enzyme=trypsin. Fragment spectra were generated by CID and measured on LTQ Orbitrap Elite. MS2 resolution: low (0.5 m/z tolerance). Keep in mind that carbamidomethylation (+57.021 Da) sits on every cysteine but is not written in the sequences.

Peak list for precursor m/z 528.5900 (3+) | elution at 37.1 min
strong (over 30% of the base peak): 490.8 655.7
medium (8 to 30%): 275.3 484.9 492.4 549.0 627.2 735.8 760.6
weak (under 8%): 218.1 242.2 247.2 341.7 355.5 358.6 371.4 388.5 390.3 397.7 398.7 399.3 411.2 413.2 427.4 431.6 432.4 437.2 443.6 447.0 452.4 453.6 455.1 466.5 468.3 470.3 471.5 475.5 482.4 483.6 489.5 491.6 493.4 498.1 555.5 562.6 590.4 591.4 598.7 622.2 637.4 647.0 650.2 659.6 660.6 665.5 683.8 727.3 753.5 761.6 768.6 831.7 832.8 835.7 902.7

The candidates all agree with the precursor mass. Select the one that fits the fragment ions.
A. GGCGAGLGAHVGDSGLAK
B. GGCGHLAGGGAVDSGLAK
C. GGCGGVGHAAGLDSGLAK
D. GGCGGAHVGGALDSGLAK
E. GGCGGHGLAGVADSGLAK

Chosen: C (GGCGGVGHAAGLDSGLAK).

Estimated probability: 99%
Fragment annotation:
655.7 → y15++
490.8 → y16+++
627.2 → y14++
735.8 → y16++
549.0 → y12++
484.9 → y16-H2O+++
275.3 → b3
760.6 → y8
475.5 → y5
555.5 → b13++
831.7 → y9
902.7 → y10
761.6 → y8 isotope
470.3 → b6-H2O
832.8 → y9 isotope
388.5 → y4